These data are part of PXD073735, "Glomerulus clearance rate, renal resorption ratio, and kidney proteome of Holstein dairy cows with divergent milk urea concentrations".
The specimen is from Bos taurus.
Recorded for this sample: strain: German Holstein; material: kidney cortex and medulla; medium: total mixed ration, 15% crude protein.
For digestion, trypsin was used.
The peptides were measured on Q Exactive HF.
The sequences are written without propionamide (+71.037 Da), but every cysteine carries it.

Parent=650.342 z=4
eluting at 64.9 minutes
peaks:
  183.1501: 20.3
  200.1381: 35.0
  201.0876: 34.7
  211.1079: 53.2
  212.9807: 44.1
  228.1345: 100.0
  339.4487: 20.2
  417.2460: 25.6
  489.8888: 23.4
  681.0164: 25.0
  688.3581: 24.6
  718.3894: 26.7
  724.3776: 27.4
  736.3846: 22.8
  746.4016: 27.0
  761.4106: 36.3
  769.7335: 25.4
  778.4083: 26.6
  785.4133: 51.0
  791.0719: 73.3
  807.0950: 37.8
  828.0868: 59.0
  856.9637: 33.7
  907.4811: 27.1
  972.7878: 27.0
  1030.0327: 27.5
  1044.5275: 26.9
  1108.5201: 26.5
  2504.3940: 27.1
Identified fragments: y3 = 417.2460, y6 = 746.4016, y9 = 1108.5201, y12(2+) = 736.3846, y14(2+) = 856.9637, y15(2+) = 907.4811, y18(3+) = 724.3776, y20(3+) = 791.0719, b2 = 228.1345, y9-CH4SO = 1044.5275, b2-NH3 = 211.1079, a2 = 200.1381, int. AE = 201.0876
First choice: VQAELDETKIILHNTM(ox)ESLLER
Assignment confidence: 90%
Mods: oxidation on M16 | Elemental formula: C111H188N30O39S | Calculated mass: 2597.3371 Da | Matched intensity: 51% | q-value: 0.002 | Organism: Bos taurus | Neutral mass: 2597.339 Da